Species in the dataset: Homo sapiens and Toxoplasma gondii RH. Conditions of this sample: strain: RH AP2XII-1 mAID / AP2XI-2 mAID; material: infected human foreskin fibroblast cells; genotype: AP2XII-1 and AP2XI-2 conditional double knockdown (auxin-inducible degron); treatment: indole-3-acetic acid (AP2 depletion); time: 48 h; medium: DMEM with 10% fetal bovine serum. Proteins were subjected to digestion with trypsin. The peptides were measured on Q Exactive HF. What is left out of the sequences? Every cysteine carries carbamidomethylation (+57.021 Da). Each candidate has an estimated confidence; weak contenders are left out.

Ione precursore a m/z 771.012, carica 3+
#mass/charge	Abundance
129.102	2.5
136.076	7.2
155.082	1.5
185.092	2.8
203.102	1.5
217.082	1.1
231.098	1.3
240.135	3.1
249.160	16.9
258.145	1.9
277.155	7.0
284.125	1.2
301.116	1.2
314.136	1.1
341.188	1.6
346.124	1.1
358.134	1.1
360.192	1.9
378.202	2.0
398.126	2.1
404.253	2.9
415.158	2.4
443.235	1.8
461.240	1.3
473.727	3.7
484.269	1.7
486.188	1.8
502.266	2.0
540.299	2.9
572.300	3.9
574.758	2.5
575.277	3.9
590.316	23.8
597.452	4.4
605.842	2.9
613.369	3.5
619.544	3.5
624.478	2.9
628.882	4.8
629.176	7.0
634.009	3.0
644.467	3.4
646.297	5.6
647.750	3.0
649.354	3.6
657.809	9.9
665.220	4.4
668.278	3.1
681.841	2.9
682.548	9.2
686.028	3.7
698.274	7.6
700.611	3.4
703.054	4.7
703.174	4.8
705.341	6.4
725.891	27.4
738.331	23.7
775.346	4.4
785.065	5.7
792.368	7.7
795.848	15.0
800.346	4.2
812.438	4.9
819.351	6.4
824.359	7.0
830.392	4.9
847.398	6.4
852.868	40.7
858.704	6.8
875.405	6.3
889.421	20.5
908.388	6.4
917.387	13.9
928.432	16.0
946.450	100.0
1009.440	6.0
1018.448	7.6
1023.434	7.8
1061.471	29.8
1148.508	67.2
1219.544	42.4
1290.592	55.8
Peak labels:
404.253 → y3
590.316 → y5
705.341 → y6
792.368 → y7
889.421 → y8
946.450 → y9
473.727 → y9++
1061.471 → y10
1148.508 → y11
574.758 → y11++
1219.544 → y12
1290.592 → y13
738.331 → y15++
277.155 → b2
378.202 → b3
1018.448 → b21++
129.102 → y1-H2O
258.145 → y2-H2O
572.300 → y5-H2O
775.346 → y7-NH3
928.432 → y9-H2O
908.388 → y19-NH3++
360.192 → b3-H2O
461.240 → b4-H2O
819.351 → b8-NH3
1009.440 → b21-H2O++
249.160 → a2
155.082 → int GP
185.092 → int PS
203.102 → int TT
231.098 → int TE
358.134 → int EGGN
136.076 → imm(Y)
Peptide: YLTTEGGNGQAASDGPSDGEKEK
Match confidence: 90%
Mods: none
Molecular formula: C94H147N27O41
Calculated mass: 2310.0248 Da
Matched intensity: 63%
Backbone bonds with an ion: 14 of 22
Observed mass: 2310.014 Da
Residues the ladder does not order: Y1-L2, T4-N8, G9-Q10, G19-E20, E22-K23